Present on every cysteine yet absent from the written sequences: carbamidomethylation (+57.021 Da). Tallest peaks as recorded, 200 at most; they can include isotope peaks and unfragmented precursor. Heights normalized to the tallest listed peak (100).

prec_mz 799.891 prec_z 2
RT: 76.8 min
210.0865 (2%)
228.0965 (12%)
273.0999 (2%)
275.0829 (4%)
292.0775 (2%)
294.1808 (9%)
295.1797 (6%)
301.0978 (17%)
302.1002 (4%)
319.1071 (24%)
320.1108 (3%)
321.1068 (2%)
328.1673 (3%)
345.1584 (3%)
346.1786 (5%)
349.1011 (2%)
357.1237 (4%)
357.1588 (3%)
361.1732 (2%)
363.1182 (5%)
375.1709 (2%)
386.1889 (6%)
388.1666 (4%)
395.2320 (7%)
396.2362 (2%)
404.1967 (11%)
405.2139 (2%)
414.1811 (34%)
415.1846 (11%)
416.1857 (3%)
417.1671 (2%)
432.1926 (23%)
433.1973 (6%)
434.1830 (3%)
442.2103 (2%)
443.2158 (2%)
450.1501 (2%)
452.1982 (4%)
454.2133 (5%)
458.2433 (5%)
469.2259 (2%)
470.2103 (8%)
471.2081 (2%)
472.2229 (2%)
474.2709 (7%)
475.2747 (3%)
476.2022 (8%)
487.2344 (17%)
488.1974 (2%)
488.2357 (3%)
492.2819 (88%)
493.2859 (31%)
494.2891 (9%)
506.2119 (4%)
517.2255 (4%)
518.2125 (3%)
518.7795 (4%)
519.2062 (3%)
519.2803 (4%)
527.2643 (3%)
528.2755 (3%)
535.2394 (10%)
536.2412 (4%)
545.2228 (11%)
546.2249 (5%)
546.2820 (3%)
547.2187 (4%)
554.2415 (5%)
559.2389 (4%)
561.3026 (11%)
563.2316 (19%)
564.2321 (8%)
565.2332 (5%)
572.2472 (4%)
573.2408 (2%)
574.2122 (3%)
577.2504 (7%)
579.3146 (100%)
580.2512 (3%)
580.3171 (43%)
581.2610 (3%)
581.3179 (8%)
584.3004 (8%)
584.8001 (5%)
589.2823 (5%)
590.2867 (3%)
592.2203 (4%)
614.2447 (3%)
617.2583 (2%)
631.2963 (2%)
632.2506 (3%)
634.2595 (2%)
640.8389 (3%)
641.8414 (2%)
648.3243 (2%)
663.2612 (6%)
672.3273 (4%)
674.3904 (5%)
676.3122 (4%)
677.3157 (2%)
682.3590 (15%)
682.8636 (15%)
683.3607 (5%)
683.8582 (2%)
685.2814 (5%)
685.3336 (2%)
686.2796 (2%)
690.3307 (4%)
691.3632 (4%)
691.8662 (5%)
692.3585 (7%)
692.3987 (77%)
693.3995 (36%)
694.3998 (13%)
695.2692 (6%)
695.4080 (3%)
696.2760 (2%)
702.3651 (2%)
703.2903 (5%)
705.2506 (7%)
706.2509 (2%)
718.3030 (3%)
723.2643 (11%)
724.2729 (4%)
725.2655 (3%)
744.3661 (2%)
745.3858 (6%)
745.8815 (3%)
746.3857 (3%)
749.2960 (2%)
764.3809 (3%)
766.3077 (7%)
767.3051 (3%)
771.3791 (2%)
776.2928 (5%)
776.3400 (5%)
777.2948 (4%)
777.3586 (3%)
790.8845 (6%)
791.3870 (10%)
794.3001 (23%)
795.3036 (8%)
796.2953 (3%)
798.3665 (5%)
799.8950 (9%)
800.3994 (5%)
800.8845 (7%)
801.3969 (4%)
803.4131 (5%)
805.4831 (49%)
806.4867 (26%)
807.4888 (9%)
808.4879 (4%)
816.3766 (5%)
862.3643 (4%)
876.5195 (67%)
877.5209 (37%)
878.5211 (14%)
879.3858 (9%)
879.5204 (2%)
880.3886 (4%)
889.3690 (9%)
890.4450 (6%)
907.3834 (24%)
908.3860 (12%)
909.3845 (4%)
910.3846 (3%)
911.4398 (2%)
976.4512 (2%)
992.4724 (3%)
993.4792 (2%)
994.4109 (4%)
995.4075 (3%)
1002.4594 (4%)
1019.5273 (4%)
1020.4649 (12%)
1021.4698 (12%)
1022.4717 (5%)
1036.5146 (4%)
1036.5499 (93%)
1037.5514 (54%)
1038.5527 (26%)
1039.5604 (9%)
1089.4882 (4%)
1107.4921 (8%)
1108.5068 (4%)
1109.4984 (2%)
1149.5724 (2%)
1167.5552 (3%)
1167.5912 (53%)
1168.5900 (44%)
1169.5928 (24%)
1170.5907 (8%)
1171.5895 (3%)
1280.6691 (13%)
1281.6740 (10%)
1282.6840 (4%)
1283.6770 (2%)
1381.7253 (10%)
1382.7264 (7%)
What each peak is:
m/z 294.1808: y2 +FK
m/z 395.2320: y3 +T
m/z 492.2819: y4 +P
m/z 579.3146: y5 +S
m/z 692.3987: y6 +L
m/z 805.4831: y7 +I
m/z 876.5195: y8 +A
m/z 1036.5499: y9 +C
m/z 518.7795: y9 2+
m/z 1167.5912: y10 +M
m/z 584.3004: y10 2+
m/z 1280.6691: y11 +L
m/z 640.8389: y11 2+
m/z 1381.7253: y12 +T
m/z 691.3632: y12 2+
m/z 771.3791: y13 2+ +C
m/z 319.1071: b3 +GCT
m/z 432.1926: b4 +L
m/z 563.2316: b5 +M
m/z 723.2643: b6 +C
m/z 794.3001: b7 +A
m/z 907.3834: b8 +I
m/z 1020.4649: b9 +L
m/z 1107.4921: b10 +S
m/z 474.2709: y4-H2O
m/z 561.3026: y5-H2O
m/z 674.3904: y6-H2O
m/z 1019.5273: y9-NH3
m/z 1149.5724: y10-H2O
m/z 682.3590: y12-H2O 2+
m/z 301.0978: b3-H2O
m/z 414.1811: b4-H2O
m/z 545.2228: b5-H2O
m/z 705.2506: b6-H2O
m/z 776.2928: b7-H2O
m/z 889.3690: b8-H2O
m/z 1002.4594: b9-H2O
m/z 1089.4882: b10-H2O
m/z 404.1967: a4
m/z 535.2394: a5
m/z 695.2692: a6
m/z 766.3077: a7
m/z 879.3858: a8
m/z 992.4724: a9
m/z 790.8845: precursor-H2O 2+
m/z 799.8950: precursor 2+
m/z 292.0775: int MC
m/z 328.1673: int TLM-H2O
m/z 345.1584: int CAI
m/z 346.1786: int TLM
m/z 357.1588: int CTL-H2O
m/z 363.1182: int MCA
m/z 375.1709: int CTL
m/z 458.2433: int CAIL
m/z 476.2022: int LMCA
m/z 506.2119: int CTLM
m/z 302.1002: b3-H2O isotope
m/z 320.1108: b3 isotope
m/z 396.2362: y3 isotope
m/z 415.1846: b4-H2O isotope
m/z 416.1857: b4-H2O 2nd isotope
m/z 433.1973: b4 isotope
m/z 475.2747: y4-H2O isotope
m/z 493.2859: y4 isotope
m/z 494.2891: y4 2nd isotope
m/z 519.2803: y9 2+ isotope
m/z 536.2412: a5 isotope
m/z 546.2249: b5-H2O isotope
m/z 564.2321: b5 isotope
m/z 565.2332: b5 2nd isotope
m/z 580.3171: y5 isotope
m/z 581.3179: y5 2nd isotope
m/z 584.8001: y10 2+ isotope
m/z 682.8636: y12-H2O 2+ isotope
m/z 683.3607: y12-H2O 2+ 2nd isotope
m/z 683.8582: y12-H2O 2+ 3rd isotope
m/z 691.8662: y12 2+ isotope
m/z 693.3995: y6 isotope
m/z 694.3998: y6 2nd isotope
m/z 695.4080: y6 3rd isotope
m/z 696.2760: a6 isotope
m/z 706.2509: b6-H2O isotope
m/z 724.2729: b6 isotope
m/z 767.3051: a7 isotope
m/z 777.2948: b7-H2O isotope
m/z 791.3870: precursor-H2O 2+ isotope
m/z 795.3036: b7 isotope
m/z 800.3994: precursor 2+ isotope
m/z 806.4867: y7 isotope
m/z 807.4888: y7 2nd isotope
m/z 808.4879: y7 3rd isotope
m/z 877.5209: y8 isotope
m/z 878.5211: y8 2nd isotope
m/z 879.5204: y8 3rd isotope
m/z 880.3886: a8 isotope
m/z 908.3860: b8 isotope
m/z 909.3845: b8 2nd isotope
m/z 910.3846: b8 3rd isotope
m/z 993.4792: a9 isotope
m/z 1021.4698: b9 isotope
m/z 1022.4717: b9 2nd isotope
m/z 1037.5514: y9 isotope
m/z 1038.5527: y9 2nd isotope
m/z 1039.5604: y9 3rd isotope
m/z 1168.5900: y10 isotope
m/z 1169.5928: y10 2nd isotope
m/z 1170.5907: y10 3rd isotope
m/z 1281.6740: y11 isotope
m/z 1282.6840: y11 2nd isotope
m/z 1283.6770: y11 3rd isotope
m/z 1382.7264: y12 isotope
Likeliest peptide: GCTLMCAILSPTFK, 99%
Mods: only the fixed ones; Calculated monoisotopic mass: 1597.7666 Da; Intensity explained: 83%; Cleavages seen: 12 of 13; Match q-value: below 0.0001; Observed mass: 1597.767 Da; Order not fixed by the main ion series: F13-K14

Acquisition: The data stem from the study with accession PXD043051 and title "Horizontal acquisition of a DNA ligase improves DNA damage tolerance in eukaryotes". Sample: Adineta vaga. Conditions of this sample: material: whole animal soluble protein extract. Protease for the digest: trypsin. The mass spectrometer was timsTOF Pro.